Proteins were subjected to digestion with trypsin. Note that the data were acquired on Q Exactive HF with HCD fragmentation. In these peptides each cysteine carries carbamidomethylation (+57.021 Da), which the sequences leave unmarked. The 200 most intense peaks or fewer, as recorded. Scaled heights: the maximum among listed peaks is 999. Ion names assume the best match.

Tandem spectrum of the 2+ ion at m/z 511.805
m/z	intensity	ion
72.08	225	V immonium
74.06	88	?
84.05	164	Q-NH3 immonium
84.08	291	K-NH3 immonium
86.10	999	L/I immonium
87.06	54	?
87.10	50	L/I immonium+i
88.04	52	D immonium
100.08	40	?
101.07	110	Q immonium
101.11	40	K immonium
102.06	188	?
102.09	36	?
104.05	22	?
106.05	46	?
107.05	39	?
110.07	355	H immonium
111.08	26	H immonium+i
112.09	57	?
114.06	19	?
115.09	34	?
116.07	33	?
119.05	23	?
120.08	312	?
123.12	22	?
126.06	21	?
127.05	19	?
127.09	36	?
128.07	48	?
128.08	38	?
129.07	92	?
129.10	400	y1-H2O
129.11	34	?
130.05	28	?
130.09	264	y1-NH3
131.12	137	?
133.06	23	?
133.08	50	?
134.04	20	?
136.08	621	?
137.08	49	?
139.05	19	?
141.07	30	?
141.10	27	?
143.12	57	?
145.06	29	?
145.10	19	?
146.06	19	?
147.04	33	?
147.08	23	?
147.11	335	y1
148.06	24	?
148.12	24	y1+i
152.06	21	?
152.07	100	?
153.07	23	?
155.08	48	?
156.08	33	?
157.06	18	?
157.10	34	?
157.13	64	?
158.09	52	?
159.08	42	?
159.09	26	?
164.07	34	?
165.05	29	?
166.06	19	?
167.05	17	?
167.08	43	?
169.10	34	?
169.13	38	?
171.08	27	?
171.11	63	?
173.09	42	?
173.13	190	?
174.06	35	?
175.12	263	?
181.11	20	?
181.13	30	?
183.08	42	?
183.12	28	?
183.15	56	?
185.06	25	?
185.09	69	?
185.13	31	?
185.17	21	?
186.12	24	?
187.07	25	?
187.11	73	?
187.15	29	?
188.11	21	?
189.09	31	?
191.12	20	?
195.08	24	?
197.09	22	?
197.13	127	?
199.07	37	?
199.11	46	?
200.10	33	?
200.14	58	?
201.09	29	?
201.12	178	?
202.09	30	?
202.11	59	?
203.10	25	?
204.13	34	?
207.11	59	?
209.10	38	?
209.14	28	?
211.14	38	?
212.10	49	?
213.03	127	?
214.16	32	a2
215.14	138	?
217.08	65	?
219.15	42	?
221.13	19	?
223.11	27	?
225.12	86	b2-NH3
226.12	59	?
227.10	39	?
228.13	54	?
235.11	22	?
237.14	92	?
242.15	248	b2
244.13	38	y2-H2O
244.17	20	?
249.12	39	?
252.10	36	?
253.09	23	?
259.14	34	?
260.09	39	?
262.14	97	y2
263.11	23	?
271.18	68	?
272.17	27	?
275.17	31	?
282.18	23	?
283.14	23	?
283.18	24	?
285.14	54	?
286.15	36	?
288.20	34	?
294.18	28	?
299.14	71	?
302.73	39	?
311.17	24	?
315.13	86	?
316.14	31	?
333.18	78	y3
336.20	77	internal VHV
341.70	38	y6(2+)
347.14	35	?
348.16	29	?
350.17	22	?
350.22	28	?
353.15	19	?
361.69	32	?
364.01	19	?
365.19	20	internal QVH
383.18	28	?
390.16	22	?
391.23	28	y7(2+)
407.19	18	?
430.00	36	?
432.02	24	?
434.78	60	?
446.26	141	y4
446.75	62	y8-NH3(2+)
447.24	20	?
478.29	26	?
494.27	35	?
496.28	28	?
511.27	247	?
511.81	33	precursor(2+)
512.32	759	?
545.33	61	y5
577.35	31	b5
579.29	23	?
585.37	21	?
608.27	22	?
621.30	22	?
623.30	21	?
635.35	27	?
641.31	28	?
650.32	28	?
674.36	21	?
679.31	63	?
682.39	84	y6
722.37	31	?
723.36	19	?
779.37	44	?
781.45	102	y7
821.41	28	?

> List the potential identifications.
* LQVHVLADK (very high)

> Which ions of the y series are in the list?
y1, y2, y3, y4, y5, y6 and y7.

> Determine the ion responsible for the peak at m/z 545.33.
What appears at m/z 545.33 is y5, namely the last 5 residues (VLADK), charge 1+.

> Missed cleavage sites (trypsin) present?
No, none.